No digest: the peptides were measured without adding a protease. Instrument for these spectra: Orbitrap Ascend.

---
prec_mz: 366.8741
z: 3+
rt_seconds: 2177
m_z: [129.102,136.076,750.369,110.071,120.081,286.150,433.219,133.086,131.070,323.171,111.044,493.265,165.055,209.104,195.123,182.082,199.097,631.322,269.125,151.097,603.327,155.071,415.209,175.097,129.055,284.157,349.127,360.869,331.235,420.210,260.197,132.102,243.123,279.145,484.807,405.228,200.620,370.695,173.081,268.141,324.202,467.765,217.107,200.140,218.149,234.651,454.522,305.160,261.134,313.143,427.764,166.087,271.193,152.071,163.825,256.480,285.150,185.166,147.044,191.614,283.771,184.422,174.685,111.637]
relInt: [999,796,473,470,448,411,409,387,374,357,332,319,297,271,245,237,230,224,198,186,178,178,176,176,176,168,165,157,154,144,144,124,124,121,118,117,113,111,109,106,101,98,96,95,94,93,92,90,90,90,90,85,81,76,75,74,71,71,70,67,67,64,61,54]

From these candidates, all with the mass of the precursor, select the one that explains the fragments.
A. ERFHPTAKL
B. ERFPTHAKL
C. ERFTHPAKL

(B)
Matched b and y ions by option: 6 for A, 8 for B and 6 for C.

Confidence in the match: very high
Peak assignments: 132.10: y1 +L, 260.20: y2 +K, 331.24: y3 +A, 234.65: y4++ +H, 286.15: b2 +ER, 433.22: b3 +F, 631.32: b5 +PT, 420.21: b7++ +HA, 268.14: b2-H2O, 269.13: b2-NH3, 415.21: b3-H2O, 750.37: b6-H2O, 405.23: a3, 603.33: a5, 360.87: precursor-H2O+++, 110.07: imm. H, 120.08: imm. F